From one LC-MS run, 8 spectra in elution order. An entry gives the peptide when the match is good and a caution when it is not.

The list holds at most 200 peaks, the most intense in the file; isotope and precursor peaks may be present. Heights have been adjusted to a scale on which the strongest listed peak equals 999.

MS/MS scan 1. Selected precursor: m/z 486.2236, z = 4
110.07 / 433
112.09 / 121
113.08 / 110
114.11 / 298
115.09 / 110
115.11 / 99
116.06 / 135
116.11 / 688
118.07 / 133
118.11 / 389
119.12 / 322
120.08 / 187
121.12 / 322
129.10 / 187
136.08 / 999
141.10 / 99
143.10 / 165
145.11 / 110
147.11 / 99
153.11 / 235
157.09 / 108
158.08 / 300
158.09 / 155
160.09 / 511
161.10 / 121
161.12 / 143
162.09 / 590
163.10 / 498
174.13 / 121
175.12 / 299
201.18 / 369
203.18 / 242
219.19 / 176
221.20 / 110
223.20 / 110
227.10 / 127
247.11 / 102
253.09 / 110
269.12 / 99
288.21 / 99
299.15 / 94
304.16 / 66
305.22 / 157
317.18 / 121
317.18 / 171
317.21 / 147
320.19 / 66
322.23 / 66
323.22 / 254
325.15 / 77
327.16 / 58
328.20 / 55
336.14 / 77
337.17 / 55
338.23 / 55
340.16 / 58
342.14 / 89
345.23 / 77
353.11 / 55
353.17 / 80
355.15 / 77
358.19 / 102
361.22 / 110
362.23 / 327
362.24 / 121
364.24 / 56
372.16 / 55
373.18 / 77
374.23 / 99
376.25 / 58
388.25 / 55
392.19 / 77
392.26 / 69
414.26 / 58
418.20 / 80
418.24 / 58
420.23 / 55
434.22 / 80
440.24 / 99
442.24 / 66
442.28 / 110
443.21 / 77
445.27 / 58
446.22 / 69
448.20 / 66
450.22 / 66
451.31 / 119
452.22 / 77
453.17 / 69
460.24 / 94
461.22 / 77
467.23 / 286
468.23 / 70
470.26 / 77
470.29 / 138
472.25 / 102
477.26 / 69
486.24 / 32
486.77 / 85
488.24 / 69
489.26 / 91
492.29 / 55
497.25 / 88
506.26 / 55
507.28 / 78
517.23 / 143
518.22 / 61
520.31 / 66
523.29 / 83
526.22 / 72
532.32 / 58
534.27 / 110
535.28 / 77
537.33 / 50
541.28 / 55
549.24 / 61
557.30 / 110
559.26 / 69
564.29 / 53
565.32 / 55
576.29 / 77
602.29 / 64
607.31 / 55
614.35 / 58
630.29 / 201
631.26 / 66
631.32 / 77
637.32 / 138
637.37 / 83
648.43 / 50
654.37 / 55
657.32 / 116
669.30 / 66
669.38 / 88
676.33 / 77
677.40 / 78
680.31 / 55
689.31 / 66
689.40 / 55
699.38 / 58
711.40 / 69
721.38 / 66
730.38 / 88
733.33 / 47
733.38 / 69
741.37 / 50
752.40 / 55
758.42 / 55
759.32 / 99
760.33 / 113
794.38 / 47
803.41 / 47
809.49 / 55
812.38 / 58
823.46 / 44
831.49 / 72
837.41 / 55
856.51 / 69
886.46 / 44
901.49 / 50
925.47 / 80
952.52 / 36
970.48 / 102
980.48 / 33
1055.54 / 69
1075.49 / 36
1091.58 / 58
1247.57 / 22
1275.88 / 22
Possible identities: none found

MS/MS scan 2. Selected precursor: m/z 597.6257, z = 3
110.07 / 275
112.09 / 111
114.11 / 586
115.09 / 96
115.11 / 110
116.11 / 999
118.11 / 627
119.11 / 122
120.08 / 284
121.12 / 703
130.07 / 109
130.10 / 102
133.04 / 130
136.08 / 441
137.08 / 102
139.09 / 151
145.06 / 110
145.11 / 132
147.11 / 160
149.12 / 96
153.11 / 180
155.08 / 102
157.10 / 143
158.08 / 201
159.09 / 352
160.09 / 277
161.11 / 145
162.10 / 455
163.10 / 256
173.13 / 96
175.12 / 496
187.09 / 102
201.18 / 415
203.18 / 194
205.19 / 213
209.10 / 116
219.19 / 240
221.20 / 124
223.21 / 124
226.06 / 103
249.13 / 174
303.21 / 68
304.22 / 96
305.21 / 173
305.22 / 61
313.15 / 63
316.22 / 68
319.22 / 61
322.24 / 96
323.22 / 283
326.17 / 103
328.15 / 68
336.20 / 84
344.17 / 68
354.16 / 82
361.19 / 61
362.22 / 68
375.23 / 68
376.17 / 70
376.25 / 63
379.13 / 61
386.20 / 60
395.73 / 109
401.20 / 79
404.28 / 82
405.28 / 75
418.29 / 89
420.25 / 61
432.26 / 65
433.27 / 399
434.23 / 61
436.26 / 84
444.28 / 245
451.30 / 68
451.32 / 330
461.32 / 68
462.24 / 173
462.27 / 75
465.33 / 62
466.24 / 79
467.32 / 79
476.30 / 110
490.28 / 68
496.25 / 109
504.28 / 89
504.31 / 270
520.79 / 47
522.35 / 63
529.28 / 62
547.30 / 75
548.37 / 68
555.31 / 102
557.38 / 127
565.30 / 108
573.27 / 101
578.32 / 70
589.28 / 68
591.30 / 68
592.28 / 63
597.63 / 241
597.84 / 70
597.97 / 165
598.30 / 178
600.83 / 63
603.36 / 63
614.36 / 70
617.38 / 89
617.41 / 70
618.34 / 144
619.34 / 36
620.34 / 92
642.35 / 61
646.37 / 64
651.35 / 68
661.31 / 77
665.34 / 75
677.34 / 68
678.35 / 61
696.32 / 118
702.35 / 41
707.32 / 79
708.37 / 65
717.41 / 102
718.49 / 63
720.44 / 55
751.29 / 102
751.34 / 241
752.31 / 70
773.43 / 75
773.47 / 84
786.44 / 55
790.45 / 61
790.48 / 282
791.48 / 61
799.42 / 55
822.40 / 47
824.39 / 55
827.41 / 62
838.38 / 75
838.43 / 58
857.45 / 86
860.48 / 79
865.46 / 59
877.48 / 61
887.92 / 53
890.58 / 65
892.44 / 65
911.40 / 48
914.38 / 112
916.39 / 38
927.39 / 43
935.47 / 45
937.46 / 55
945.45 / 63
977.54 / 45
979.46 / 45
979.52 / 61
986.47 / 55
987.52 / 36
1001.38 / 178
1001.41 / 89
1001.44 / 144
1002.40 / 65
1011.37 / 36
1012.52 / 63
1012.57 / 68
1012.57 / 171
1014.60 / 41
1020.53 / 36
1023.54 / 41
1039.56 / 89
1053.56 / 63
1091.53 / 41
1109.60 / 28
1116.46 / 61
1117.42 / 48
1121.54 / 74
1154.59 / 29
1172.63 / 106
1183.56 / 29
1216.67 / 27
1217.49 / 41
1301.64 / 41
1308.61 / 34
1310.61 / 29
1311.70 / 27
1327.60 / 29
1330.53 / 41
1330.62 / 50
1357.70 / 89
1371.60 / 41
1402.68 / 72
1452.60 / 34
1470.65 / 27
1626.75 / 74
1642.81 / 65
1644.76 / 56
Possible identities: none found

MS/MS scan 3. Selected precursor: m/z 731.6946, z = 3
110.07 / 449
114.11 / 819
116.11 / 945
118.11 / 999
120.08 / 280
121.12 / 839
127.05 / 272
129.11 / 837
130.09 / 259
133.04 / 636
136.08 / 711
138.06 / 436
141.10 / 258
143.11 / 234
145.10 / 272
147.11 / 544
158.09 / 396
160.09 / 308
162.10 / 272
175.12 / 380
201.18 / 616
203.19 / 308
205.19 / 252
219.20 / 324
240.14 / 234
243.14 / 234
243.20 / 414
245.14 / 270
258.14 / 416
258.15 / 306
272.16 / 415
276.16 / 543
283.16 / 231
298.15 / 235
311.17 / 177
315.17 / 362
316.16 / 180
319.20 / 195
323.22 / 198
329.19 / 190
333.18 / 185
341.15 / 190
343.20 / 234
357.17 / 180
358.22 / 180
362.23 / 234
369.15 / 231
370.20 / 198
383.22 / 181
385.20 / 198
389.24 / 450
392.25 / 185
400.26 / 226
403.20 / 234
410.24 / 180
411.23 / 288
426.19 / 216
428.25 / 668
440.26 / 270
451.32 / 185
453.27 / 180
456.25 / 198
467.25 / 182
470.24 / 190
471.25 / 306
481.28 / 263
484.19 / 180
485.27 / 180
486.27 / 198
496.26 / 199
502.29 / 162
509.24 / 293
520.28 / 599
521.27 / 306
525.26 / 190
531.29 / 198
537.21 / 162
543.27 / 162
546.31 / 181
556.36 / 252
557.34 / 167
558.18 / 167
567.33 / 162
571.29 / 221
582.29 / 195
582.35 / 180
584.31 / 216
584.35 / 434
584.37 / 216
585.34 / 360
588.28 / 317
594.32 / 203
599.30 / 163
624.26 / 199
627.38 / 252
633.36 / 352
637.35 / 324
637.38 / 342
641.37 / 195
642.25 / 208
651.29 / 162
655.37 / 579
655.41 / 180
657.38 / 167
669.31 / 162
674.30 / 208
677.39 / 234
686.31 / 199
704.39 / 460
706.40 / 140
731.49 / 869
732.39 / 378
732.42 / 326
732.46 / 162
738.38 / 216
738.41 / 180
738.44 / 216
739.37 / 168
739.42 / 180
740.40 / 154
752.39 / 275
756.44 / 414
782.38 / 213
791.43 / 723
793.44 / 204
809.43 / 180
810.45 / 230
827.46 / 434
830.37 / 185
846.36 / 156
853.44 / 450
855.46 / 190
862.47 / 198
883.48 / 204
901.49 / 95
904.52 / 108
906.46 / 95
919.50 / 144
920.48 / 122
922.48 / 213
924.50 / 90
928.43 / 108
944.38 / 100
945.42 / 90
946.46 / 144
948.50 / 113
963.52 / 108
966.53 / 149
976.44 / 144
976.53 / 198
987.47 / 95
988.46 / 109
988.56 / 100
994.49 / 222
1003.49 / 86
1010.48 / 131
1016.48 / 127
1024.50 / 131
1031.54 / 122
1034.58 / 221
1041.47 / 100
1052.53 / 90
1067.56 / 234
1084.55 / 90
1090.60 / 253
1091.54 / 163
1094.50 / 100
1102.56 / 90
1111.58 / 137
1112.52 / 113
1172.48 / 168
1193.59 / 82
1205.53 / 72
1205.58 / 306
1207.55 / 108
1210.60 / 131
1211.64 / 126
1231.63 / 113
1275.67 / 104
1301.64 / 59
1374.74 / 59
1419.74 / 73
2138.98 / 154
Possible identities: unidentified

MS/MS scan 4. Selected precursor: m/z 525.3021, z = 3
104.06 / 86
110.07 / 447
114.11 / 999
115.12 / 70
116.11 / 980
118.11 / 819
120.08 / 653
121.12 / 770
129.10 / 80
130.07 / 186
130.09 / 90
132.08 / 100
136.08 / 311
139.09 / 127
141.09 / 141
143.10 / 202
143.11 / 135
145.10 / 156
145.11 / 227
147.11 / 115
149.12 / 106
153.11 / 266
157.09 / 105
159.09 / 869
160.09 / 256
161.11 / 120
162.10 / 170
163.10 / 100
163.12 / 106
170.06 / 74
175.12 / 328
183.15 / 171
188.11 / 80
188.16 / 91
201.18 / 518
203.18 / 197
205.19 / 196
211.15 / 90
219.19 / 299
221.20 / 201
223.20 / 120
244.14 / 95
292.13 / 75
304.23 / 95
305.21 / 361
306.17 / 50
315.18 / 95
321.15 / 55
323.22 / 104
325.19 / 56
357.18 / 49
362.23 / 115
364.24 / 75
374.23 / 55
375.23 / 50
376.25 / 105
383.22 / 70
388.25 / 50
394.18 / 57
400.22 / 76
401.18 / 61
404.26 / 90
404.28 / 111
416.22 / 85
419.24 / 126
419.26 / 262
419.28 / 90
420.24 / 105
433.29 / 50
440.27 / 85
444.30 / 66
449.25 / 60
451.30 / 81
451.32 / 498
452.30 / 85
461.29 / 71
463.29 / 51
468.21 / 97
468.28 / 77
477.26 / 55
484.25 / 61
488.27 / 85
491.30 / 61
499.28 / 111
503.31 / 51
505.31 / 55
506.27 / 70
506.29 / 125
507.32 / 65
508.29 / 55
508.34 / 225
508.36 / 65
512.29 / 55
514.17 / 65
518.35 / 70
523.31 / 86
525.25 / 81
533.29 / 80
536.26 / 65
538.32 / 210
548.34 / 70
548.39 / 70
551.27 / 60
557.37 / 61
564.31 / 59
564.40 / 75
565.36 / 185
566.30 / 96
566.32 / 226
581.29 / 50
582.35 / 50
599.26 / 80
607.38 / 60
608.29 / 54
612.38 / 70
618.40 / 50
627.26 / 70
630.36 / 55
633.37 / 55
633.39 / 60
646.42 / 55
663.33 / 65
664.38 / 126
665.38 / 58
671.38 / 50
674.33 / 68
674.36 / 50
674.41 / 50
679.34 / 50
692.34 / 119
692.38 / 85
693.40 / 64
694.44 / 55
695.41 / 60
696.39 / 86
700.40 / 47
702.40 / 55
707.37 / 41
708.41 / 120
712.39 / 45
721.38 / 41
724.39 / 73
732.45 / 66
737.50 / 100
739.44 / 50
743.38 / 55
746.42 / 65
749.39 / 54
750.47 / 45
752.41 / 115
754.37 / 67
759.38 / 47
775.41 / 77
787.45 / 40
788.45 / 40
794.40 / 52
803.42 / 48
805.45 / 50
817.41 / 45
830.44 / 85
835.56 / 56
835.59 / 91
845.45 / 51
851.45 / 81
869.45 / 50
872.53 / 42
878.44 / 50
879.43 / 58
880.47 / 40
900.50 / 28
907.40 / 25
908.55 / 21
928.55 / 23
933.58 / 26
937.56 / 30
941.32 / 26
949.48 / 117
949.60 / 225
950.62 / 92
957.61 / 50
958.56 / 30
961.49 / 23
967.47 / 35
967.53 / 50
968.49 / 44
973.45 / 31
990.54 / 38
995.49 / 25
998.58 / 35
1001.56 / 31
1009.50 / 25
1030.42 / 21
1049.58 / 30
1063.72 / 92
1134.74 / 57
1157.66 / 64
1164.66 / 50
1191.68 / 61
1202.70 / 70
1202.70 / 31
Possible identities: {"[iTRAQ8plex]-NFWQSVGK[iTRAQ8plex]": "45%", "anything else": "55%"}
Interpreted peaks: 114.11 (reporter ion), 115.12 (reporter ion), 116.11 (reporter ion), 118.11 (reporter ion), 159.09 (imm(W)), 419.26 (b1), 451.32 (y1), 508.34 (y2), 566.32 (b2), 752.41 (b3), 880.47 (b4)

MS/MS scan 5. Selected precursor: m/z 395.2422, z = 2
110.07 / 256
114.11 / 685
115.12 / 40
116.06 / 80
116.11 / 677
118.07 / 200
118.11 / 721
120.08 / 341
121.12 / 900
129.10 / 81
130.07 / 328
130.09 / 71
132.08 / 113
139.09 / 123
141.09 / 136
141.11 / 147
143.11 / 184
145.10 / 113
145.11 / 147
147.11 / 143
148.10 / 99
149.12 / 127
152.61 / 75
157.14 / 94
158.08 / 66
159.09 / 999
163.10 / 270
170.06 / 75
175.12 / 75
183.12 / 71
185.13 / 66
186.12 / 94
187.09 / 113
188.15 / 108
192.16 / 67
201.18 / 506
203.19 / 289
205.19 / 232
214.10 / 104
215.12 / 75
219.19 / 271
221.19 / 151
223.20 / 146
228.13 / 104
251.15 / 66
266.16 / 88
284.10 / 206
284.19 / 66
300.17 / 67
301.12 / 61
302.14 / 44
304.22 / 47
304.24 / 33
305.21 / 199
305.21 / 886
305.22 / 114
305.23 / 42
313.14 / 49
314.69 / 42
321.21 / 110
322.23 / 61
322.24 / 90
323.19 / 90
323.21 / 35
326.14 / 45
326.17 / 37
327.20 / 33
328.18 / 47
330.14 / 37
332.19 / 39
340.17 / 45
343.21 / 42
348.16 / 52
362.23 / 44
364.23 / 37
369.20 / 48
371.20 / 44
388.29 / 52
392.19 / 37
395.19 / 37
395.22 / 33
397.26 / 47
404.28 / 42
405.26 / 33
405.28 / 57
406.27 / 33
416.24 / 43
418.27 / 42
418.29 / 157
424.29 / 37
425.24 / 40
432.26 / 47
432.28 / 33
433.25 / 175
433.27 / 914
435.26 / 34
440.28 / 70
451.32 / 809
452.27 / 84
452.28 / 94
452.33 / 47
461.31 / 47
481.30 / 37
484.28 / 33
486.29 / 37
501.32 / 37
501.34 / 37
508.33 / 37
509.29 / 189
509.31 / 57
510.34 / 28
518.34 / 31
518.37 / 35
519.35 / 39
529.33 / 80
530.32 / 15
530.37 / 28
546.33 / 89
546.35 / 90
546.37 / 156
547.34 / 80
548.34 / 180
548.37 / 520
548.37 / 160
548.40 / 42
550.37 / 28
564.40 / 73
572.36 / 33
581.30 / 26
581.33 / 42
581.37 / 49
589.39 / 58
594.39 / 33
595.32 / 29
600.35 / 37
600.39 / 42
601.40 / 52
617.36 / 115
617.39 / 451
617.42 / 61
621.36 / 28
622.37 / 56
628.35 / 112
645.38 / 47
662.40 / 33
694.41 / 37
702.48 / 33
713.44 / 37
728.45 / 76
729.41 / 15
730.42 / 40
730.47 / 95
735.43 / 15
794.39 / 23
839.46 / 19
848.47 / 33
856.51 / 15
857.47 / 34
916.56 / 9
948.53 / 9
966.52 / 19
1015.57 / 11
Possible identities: no confident match

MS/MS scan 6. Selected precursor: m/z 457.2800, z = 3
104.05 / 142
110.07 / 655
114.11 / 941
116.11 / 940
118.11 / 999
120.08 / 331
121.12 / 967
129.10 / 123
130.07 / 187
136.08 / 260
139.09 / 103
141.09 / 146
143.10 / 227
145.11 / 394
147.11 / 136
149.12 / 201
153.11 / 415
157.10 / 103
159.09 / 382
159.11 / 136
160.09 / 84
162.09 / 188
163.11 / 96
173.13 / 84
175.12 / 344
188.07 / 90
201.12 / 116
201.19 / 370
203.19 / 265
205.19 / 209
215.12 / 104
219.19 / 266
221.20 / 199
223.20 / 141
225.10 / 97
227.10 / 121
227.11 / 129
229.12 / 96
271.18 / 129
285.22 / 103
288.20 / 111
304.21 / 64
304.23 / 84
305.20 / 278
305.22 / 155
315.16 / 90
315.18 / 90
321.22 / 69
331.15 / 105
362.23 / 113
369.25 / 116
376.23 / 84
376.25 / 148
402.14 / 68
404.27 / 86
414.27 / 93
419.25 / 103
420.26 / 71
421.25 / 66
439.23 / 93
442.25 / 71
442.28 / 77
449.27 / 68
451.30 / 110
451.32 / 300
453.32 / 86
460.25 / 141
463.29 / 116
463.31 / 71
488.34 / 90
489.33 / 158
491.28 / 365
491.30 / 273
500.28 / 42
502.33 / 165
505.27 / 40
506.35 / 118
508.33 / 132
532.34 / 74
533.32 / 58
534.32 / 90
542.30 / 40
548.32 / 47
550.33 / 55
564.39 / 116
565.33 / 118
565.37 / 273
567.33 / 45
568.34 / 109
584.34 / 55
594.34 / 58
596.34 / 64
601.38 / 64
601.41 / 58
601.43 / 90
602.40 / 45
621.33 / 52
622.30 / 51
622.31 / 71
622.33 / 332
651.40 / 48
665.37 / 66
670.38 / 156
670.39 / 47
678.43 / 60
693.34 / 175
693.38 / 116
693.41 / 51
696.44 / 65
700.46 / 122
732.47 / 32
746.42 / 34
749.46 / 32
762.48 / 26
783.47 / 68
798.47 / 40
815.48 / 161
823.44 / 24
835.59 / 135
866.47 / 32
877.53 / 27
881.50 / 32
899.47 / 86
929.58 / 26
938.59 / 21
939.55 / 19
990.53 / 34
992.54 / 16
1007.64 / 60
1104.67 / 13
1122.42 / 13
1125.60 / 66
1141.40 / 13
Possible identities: {"[iTRAQ8plex]-ALC[Carbamidomethyl]RGGK[iTRAQ8plex]": "35%", "anything else": "65%"}
Interpreted peaks: 114.11 (reporter ion), 116.11 (reporter ion), 118.11 (reporter ion), 376.25 (b1), 451.32 (y1), 460.25 (b6^2+), 489.33 (b2), 508.33 (y2), 565.37 (y3), 881.50 (y5)

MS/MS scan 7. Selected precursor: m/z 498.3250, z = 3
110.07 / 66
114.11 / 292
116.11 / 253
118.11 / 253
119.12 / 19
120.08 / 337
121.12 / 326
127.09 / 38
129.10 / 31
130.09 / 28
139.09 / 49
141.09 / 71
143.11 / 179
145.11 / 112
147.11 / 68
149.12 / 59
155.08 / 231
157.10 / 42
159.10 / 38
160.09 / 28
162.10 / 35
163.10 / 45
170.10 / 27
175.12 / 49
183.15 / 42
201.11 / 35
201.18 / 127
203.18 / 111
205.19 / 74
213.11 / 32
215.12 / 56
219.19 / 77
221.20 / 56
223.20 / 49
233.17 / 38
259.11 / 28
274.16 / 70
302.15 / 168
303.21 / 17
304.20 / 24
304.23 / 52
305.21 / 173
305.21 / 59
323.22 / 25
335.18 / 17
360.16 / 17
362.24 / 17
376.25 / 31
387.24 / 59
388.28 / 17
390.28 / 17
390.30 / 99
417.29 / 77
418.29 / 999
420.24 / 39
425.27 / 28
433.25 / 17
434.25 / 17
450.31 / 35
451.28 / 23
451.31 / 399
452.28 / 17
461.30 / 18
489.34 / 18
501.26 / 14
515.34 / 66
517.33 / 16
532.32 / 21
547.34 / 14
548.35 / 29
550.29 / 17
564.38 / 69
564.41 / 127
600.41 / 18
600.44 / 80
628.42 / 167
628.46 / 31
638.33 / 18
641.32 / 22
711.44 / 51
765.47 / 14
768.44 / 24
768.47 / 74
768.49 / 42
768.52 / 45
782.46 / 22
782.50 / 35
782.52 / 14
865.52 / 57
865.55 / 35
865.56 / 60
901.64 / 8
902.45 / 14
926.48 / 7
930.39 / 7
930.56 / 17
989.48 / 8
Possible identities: {"[iTRAQ8plex]-LPLPGFLK[iTRAQ8plex]": "90%"}
Calculated monoisotopic mass: 1491.9638 Da | Backbone bonds with an ion: 7 of 7 | From protein: USP domain-containing protein (USP40, A0ABI8A7D2) | Stretches of unproven order: none
Interpreted peaks: 114.11 (reporter ion), 116.11 (reporter ion), 118.11 (reporter ion), 119.12 (reporter ion), 121.12 (reporter ion), 305.21 (cleaved tag), 390.30 (a1), 418.29 (b1), 451.31 (y1), 515.34 (b2), 564.41 (y2), 600.44 (a3), 628.42 (b3), 768.49 (y4), 782.50 (b5), 865.55 (y5)

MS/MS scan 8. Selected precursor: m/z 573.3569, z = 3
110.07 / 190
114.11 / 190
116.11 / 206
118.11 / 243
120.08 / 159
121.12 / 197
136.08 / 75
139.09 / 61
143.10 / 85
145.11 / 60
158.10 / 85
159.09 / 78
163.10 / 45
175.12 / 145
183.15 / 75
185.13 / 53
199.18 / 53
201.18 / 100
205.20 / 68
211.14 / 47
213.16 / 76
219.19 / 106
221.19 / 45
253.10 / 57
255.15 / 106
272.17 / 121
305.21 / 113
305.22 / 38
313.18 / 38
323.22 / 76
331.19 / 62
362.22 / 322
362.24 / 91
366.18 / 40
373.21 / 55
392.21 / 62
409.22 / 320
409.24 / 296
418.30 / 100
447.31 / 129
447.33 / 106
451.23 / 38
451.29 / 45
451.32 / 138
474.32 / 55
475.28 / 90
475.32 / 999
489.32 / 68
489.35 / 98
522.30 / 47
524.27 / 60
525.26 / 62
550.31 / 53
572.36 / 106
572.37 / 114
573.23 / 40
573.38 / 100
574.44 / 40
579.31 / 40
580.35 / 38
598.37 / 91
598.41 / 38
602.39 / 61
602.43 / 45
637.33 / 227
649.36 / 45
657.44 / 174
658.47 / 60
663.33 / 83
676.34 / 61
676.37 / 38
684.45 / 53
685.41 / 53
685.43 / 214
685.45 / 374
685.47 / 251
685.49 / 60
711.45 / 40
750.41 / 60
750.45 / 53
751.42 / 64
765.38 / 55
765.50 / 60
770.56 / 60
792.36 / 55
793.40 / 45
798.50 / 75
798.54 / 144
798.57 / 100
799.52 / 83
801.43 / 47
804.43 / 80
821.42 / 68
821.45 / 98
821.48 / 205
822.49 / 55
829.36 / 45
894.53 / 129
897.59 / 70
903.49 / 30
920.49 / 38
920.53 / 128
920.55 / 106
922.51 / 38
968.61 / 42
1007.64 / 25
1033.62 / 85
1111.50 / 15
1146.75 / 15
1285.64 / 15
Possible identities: {"[iTRAQ8plex]-GLPLLVALLDHPR": "98%"}
Calculated monoisotopic mass: 1717.0557 Da | Backbone bonds with an ion: 10 of 12 | From protein: ARVCF delta catenin family member (ARVCF, A0ABI7ZDX4) | Stretches of unproven order: G1-L2, P3-L4
Interpreted peaks: 110.07 (imm(H)), 114.11 (reporter ion), 116.11 (reporter ion), 118.11 (reporter ion), 175.12 (y1), 255.15 (y2-17), 272.17 (y2), 305.21 (cleaved tag), 366.18 (int. LDH), 392.21 (y3-17), 409.24 (y3), 447.31 (a2), 475.32 (b2), 524.27 (y4), 637.33 (y5), 685.45 (b4), 750.41 (y6), 798.54 (b5), 804.43 (y7-17), 821.45 (y7), 903.49 (y8-17), 920.53 (y8), 1033.62 (y9)

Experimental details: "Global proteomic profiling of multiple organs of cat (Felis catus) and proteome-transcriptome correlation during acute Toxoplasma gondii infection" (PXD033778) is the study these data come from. Taxon: Felis catus. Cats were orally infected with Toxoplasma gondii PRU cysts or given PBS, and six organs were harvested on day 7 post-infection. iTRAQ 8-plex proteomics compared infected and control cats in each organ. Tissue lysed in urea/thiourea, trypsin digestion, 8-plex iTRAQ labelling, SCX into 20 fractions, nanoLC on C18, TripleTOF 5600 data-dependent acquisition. The sample: time: 7 days post-infection. The digest was prepared with trypsin. The data come from TripleTOF 5600.